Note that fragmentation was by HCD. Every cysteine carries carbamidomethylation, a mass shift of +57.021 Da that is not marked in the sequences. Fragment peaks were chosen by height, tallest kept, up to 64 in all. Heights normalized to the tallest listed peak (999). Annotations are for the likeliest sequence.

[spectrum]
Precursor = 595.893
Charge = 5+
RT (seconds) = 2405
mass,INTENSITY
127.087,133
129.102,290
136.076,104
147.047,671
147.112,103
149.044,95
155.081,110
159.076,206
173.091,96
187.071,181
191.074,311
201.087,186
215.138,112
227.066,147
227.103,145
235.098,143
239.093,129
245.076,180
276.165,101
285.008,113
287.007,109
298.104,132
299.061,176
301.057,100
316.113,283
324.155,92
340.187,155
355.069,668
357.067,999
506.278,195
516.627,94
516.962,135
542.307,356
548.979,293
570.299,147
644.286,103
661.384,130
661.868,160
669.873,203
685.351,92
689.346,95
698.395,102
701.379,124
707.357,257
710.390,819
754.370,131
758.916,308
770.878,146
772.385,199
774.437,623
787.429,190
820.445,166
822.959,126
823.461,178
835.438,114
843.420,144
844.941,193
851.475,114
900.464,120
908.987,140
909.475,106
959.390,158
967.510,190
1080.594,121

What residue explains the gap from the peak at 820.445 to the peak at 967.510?
Gap 147.065: phenylalanine (F), residue mass 147.068.

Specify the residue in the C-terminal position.
Lysine (K).

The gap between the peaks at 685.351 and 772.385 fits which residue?
The separation is 87.034, consistent with serine (S) at residue mass 87.032.

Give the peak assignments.
- 147.112: y1 +K
- 570.299: y6
- 707.357: y7 +H
- 820.445: y8 +I
- 967.510: y9 +F
- 1080.594: y10 +L
- 661.868: y12(2+) +EL
- 710.390: y13(2+) +P
- 758.916: y14(2+) +P
- 506.278: y14(3+)
- 787.429: y15(2+) +G
- 844.941: y16(2+) +D
- 685.351: b6
- 772.385: b7 +S
- 843.420: b8 +A
- 644.286: b12(2+)
- 129.102: y1-H2O
- 689.346: y7-H2O
- 701.379: y13-H2O(2+)
- 900.464: y17-H2O(2+)
- 754.370: b7-H2O
- 298.104: internal GEE-H2O
- 316.113: internal GEE
- 324.155: internal PPE
- 340.187: internal PEL

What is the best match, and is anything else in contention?
KIGEEQSAEDAEDGPPELLFIHGGHTAK, probability 99%